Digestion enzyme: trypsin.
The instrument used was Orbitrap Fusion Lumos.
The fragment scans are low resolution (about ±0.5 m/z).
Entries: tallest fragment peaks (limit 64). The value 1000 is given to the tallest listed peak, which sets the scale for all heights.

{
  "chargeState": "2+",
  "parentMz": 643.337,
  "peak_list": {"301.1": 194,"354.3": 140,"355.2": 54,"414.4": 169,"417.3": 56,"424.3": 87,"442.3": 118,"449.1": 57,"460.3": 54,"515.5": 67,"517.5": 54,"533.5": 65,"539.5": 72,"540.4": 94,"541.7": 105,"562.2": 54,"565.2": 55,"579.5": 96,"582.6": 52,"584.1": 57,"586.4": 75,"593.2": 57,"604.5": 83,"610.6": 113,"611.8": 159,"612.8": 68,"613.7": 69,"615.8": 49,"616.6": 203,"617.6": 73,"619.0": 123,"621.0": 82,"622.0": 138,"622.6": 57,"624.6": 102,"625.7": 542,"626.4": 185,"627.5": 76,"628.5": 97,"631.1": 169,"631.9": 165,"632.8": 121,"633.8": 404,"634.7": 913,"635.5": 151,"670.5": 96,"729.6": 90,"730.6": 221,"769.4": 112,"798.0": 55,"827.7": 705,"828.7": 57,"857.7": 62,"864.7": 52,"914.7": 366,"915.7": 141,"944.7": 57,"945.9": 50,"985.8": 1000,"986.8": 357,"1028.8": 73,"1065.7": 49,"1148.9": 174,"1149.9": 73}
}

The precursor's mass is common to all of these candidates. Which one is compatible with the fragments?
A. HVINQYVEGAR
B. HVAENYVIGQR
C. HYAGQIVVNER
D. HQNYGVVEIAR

Choose C, HYAGQIVVNER.

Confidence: firm, 99%
Interpreted peaks: 301.1 b2 | 354.3 b3-H2O | 517.5 y4 | 539.5 b5-H2O | 540.4 b5-NH3 | 616.6 y5 | 617.6 y5 isotope | 634.7 prec-H2O²⁺ | 670.5 b6 | 729.6 y6 | 769.4 b7 | 857.7 y7 | 914.7 y8 | 915.7 y8 isotope | 985.8 y9 | 986.8 y9 isotope | 1148.9 y10 | 1149.9 y10 isotope